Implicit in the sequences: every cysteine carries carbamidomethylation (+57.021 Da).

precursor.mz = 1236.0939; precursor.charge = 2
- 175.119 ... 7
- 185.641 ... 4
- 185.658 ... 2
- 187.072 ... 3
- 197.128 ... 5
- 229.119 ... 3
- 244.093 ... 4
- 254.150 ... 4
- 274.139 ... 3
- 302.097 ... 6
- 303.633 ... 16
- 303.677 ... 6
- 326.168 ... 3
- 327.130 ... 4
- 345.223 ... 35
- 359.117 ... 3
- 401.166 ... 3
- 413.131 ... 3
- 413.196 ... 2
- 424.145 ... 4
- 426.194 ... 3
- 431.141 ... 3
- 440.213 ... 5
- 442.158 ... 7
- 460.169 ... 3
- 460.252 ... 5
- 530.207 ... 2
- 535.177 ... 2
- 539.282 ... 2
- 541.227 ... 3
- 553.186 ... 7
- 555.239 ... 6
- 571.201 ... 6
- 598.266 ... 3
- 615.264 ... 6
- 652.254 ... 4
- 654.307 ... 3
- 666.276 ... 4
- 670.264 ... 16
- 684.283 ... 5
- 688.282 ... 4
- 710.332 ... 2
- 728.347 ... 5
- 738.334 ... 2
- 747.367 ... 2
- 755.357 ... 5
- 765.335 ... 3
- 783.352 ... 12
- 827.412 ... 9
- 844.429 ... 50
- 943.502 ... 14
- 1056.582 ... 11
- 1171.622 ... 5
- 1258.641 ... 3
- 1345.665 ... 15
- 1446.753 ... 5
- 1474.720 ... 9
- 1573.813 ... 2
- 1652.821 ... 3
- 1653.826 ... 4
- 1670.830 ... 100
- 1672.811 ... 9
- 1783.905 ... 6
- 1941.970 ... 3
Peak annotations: 175.12 -> y1 +R | 345.22 -> y3 +GI | 460.25 -> y4 +D | 747.37 -> y6 +TW | 844.43 -> y7 +P | 943.50 -> y8 +V | 1056.58 -> y9 +I | 1171.62 -> y10 +D | 1258.64 -> y11 +S | 1345.67 -> y12 +S | 1474.72 -> y13 +E | 1573.81 -> y14 +V | 1670.83 -> y15 +P | 1783.91 -> y16 +I | 1941.97 -> y18 +GT | 229.12 -> b2 +VE | 401.17 -> b4 +N(deam)G | 530.21 -> b5 +E | 688.28 -> b7 +GT | 827.41 -> y7-NH3 | 1652.82 -> y15-H2O | 1653.83 -> y15-NH3 | 670.26 -> b7-H2O | 783.35 -> b8-H2O | 187.07 -> GE internal | 197.13 -> PV internal | 244.09 -> GEG internal | 302.10 -> EN(deam)G internal | 326.17 -> PVE internal | 359.12 -> N(deam)GEG internal | 431.14 -> EN(deam)GE internal | 615.26 -> PVESSD internal
Leading candidate: VEN(deam)GEGTIPVESSDIVPTWDGIR
Estimated confidence: 0.95
Elemental formula: C107H167N27O40
Explained intensity: 71%
Cleavages seen: 17 of 22
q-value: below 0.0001
Residues the ladder does not order: V1-E2, N3-G4, G6-T7, T18-W19, G21-I22

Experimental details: Organisms in this study: Caenorhabditis elegans and Homo sapiens. The digest was prepared with trypsin. Tandem mass spectra were obtained on Q Exactive HF by means of HCD fragmentation.